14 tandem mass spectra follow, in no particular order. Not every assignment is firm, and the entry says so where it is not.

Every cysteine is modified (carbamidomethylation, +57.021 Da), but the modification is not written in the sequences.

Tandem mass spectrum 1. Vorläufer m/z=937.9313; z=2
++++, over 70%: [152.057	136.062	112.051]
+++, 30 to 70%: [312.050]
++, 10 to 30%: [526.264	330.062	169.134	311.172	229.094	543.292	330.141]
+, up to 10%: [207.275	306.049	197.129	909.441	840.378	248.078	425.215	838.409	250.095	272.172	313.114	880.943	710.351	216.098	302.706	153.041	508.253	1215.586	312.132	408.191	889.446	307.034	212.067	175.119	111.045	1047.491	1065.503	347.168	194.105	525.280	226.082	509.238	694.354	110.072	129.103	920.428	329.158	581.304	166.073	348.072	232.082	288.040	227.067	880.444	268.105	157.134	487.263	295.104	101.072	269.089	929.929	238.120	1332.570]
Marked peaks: no assignments
Interpretation: not identified

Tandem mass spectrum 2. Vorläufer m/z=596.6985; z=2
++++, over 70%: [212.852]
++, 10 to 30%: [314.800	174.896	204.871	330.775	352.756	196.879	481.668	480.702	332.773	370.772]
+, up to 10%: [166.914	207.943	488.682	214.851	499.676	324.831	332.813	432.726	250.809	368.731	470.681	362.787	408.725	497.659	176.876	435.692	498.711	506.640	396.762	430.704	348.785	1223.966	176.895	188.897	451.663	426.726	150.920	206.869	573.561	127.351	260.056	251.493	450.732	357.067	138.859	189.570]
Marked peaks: no assignments
Interpretation: no confident match

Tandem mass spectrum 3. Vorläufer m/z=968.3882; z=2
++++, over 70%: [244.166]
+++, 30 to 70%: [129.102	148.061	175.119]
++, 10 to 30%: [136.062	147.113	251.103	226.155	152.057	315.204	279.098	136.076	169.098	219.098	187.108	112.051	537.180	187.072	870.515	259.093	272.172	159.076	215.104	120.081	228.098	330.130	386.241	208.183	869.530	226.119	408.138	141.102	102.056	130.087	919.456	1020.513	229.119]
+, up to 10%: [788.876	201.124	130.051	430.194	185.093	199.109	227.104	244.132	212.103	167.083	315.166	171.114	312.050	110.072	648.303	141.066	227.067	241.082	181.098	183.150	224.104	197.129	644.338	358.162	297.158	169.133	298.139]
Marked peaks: imm F at 120.081 | y1-18 at 129.102 | y1-17 at 130.087 | y1 at 147.113 | y2-18 at 226.155 | y2 at 244.166
Interpretation: [+42.0106]-S[+79.9663]AGPGSGSGGGS[+79.9663]AGGGKFNPK
Match confidence: very low
Runners-up: [+42.0106]-S[+79.9663]AGPGS[+79.9663]GSGGGSAGGGKFNPK (very low); [+42.0106]-S[+79.9663]AGPGSGS[+79.9663]GGGSAGGGKFNPK (very low); [+42.0106]-SAGPGSGS[+79.9663]GGGS[+79.9663]AGGGKFNPK (very low)
The peaks do not settle the modification site.

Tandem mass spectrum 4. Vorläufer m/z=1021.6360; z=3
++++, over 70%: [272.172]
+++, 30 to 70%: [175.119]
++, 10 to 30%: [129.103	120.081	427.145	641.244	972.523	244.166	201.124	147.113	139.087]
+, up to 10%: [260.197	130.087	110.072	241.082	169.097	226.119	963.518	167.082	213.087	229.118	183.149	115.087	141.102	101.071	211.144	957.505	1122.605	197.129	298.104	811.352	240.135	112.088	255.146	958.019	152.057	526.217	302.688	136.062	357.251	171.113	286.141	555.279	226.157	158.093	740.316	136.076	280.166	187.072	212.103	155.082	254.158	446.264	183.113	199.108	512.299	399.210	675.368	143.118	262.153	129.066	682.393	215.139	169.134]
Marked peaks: no assignments
Interpretation: unidentified

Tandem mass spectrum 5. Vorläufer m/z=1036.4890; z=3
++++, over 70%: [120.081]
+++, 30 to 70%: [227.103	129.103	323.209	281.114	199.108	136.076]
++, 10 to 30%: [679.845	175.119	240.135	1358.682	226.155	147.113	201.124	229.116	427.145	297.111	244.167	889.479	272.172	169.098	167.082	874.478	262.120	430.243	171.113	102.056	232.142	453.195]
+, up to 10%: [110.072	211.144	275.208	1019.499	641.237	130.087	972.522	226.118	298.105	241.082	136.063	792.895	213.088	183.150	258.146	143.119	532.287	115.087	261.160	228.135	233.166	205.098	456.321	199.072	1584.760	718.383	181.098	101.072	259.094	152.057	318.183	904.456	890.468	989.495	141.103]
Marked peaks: no assignments
Interpretation: no peptide assigned

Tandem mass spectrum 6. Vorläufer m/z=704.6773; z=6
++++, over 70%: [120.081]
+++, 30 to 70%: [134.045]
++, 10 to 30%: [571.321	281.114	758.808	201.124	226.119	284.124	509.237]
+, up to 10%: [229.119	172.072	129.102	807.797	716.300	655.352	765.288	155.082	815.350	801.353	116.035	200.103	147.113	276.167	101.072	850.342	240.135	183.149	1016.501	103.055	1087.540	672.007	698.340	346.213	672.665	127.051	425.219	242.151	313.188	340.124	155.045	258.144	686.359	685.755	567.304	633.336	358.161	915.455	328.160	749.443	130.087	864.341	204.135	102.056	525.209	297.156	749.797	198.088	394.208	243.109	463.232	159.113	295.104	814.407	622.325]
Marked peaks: no assignments
Interpretation: no reliable match

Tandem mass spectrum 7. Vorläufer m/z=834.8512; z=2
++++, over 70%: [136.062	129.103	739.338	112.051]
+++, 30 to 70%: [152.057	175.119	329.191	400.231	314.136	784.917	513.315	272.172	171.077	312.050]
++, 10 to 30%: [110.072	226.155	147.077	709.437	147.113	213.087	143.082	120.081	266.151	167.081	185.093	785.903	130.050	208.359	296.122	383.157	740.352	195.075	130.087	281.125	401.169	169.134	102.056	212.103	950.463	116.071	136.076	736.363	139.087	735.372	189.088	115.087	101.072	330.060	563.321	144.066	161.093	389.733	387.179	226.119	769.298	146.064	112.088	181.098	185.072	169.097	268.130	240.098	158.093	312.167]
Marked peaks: no assignments
Interpretation: unidentified

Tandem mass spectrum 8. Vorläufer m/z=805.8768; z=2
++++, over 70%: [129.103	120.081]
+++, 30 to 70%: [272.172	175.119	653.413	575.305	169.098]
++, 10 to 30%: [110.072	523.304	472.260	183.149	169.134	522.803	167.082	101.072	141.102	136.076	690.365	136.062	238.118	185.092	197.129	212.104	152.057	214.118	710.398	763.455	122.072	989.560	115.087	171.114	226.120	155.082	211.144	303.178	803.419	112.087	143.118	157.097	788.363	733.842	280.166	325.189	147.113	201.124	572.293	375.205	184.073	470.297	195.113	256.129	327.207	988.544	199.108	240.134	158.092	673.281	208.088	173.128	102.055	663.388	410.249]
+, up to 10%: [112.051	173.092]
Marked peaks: no assignments
Interpretation: unassigned

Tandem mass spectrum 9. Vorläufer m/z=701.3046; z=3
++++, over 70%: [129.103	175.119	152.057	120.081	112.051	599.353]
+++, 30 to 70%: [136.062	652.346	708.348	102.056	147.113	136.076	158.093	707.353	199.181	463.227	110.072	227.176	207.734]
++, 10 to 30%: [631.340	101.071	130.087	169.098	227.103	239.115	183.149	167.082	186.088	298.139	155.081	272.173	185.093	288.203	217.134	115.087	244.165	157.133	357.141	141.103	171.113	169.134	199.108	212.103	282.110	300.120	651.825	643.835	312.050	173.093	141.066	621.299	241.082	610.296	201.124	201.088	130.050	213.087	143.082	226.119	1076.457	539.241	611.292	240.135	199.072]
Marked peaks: no assignments
Interpretation: unidentified

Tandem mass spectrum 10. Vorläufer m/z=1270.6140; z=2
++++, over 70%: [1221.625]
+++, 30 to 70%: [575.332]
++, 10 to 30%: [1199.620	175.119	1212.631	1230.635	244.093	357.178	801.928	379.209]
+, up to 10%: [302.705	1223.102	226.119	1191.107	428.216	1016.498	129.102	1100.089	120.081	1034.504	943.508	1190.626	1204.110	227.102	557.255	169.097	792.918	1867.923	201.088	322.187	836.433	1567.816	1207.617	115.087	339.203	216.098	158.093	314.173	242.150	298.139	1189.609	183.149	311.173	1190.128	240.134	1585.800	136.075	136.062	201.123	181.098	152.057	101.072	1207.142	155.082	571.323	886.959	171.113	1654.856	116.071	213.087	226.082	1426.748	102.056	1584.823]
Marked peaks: imm E at 102.056 | imm F at 120.081 | internal PG at 155.082 | y1-17 at 158.093 | y1 at 175.119 | internal AE at 201.088 | a2 at 216.098 | b2-18 at 226.082 | b2 at 244.093 | internal ELA at 314.173 | y2 at 322.187 | b3 at 357.178 | y3 at 379.209 | b4 at 428.216 | b5 at 557.255 | y5 at 575.332 | y15-18^2 at 792.918 | y15^2 at 801.928 | y16-98^2 at 836.433 | y17-98^2 at 886.959 | y18-98^2 at 943.508 | y10-18 at 1016.498 | y10 at 1034.504 | y21-98^2 at 1100.089 | y11 at 1190.626 | precursor-98^2 at 1221.625 | y15-18 at 1584.823 | y15-17 at 1585.800 | b18-98 at 1867.923
Interpretation: NELAELTS[+79.9663]PTLTRPGSMSPVGFR
Match confidence: moderate
Runners-up: NELAELTSPTLTRPGSMS[+79.9663]PVGFR (very low)
The peaks do not settle the modification site.
Taxon: Neurospora crassa

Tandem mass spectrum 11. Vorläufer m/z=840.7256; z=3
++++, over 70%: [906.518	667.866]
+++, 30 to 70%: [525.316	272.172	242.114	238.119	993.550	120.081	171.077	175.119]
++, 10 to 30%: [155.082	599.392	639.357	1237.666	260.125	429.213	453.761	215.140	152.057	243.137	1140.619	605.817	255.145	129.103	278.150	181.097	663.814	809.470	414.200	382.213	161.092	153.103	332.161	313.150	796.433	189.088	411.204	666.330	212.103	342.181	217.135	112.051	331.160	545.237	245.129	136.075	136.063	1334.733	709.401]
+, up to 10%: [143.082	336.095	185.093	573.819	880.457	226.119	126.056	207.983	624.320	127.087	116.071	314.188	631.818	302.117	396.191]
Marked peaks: imm F at 120.081 | internal PG-28 at 127.087 | internal AA at 143.082 | internal PG at 155.082 | a2 at 161.092 | b2-18 at 171.077 | y1 at 175.119 | internal SP at 185.093 | b2 at 189.088 | internal NP at 212.103 | internal PF-28 at 217.135 | b3-18 at 242.114 | internal PF at 245.129 | y2-17 at 255.145 | b3 at 260.125 | y2 at 272.172 | b4-18 at 313.150 | b4 at 331.160 | internal PFS at 332.161 | internal PPF at 342.181 | b5-18 at 414.200 | internal PPFS at 429.213 | y9^2 at 453.761 | y5 at 525.316 | b6-18 at 545.237 | y6 at 639.357 | y13^2 at 667.866 | y8 at 809.470 | y9 at 906.518 | y10 at 993.550 | y11 at 1140.619 | y12 at 1237.666 | y13 at 1334.733
Interpretation: TSAATMSS[+79.9663]NPGTPPFSPGLNPGVPR
Match confidence: low
Runners-up: TSAATMSSNPGT[+79.9663]PPFSPGLNPGVPR (very low); TSAATMS[+79.9663]SNPGTPPFSPGLNPGVPR (very low); TSAAT[+79.9663]MSSNPGTPPFSPGLNPGVPR (very low)
The peaks do not settle the modification site.
Taxon: Neurospora crassa

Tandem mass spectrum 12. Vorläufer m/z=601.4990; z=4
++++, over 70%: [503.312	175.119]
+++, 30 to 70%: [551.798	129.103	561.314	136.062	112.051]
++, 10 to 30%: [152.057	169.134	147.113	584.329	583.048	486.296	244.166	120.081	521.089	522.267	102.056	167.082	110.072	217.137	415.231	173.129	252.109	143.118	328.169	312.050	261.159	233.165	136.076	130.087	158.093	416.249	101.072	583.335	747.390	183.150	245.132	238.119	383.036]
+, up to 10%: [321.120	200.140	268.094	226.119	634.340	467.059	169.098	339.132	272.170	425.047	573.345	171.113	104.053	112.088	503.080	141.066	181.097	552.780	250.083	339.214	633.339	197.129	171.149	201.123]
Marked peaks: imm Q at 101.072 | imm E at 102.056 | imm M at 104.053 | y1-18 at 129.103 | y1-17 at 130.087 | y1 at 147.113 | a2 at 217.137 | b2 at 245.132 | y5^2 at 272.170 | y4 at 415.231
Interpretation: LMAATQEES[+79.9663]DEEMEDAKPNGK
Match confidence: very low
Runners-up: LMAAT[+79.9663]QEESDEEMEDAKPNGK (very low)
The peaks do not settle the modification site.

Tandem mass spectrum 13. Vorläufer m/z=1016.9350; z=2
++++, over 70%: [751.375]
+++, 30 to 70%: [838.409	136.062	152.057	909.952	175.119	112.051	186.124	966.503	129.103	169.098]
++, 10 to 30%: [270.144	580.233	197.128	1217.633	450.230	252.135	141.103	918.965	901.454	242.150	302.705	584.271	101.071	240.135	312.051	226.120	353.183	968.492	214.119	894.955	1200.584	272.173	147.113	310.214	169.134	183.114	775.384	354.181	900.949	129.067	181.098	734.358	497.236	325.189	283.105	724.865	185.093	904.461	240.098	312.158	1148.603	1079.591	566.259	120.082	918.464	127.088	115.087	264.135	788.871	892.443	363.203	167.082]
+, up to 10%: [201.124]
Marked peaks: imm F at 120.082 | y1 at 175.119 | b3-98 at 270.144 | y3 at 363.203 | y4 at 450.230 | y7-17 at 734.358 | y7 at 751.375 | y8 at 838.409 | y9 at 966.503 | y10 at 1079.591 | y11-98 at 1148.603
Interpretation: S[+79.9663]SLTSGSSS[+79.9663]IKSPGFSTSR
Match confidence: very low
Runners-up: SS[+79.9663]LTSGSSS[+79.9663]IKSPGFSTSR (very low); SSLT[+79.9663]SGSSS[+79.9663]IKSPGFSTSR (very low); SSLTSGSS[+79.9663]S[+79.9663]IKSPGFSTSR (very low)
The peaks do not settle the modification site.

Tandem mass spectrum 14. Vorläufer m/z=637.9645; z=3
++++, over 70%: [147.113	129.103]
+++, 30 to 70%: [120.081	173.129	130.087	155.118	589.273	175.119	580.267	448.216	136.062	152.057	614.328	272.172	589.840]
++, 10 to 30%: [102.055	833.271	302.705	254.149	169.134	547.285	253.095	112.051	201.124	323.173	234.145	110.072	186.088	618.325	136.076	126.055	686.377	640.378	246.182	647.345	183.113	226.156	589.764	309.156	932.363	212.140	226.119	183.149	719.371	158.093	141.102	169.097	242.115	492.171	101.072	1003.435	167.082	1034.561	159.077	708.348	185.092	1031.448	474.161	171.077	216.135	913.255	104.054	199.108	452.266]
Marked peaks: imm E at 102.055 | y1-17 at 158.093 | a2 at 173.129 | y1 at 175.119 | b2-18 at 183.113 | b2 at 201.124 | y4 at 448.216 | y5 at 547.285 | y6 at 618.325 | y7 at 719.371
Interpretation: SLNATTGIGS[+79.9663]PNTAVGSER
Match confidence: moderate
Runners-up: SLNAT[+79.9663]TGIGSPNTAVGSER (very low); SLNATT[+79.9663]GIGSPNTAVGSER (very low)
The peaks do not settle the modification site.
Taxon: Neurospora crassa

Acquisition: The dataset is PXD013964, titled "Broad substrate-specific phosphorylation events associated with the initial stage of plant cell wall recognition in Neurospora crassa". The sample derives from Neurospora crassa. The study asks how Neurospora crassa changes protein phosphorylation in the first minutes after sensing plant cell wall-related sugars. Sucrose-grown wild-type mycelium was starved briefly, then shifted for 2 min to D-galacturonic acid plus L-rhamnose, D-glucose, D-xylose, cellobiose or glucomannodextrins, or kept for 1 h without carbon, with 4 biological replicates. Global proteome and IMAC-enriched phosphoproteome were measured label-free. Mycelia lysed, reduced, alkylated, trypsin digested, C18 desalted; 200 µg peptides enriched for phosphopeptides by Fe3+-NTA IMAC; label-free LC-MS/MS on Q Exactive (HF) for global and phospho-proteome. Cleavage enzyme: trypsin.